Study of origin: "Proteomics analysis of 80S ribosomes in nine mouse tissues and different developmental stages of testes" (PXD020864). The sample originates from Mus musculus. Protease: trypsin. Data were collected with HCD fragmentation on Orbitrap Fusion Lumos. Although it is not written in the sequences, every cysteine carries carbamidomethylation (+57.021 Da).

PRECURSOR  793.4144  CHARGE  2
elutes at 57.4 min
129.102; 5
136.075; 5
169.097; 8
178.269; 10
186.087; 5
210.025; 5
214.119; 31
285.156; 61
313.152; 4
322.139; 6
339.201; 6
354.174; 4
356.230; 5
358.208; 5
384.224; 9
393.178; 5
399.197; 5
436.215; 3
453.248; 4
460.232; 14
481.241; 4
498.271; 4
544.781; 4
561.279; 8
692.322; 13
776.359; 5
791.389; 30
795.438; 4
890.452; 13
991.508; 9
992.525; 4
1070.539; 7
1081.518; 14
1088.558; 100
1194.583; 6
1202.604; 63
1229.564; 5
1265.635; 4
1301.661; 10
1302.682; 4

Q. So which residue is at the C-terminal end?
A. Arginine [R].

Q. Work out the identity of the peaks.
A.
internal NA 186.087
b2 214.119
b3 285.156
internal NPT 313.152
a4 356.230
b4 384.224
internal NAVN 399.197
y4 460.232
b5-NH3 481.241
b5 498.271
y10++ 544.781
y5 561.279
y6 692.322
y7 791.389
b8 795.438
y8 890.452
y9 991.508
y10-H2O 1070.539
y10 1088.558
y11 1202.604
y12 1301.661

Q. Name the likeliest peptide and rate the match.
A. VNAVNPTVVMTPMGR
Match confidence: 0.99

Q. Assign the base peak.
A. Ion: y10. m/z: 1088.558. Corresponds to the last 10 residues (PTVVMTPMGR), charge 1+.

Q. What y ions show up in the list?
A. y4, y5, y6, y7, y8, y9, y10, y11 and y12.

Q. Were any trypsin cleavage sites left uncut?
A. Missed cleavages: none.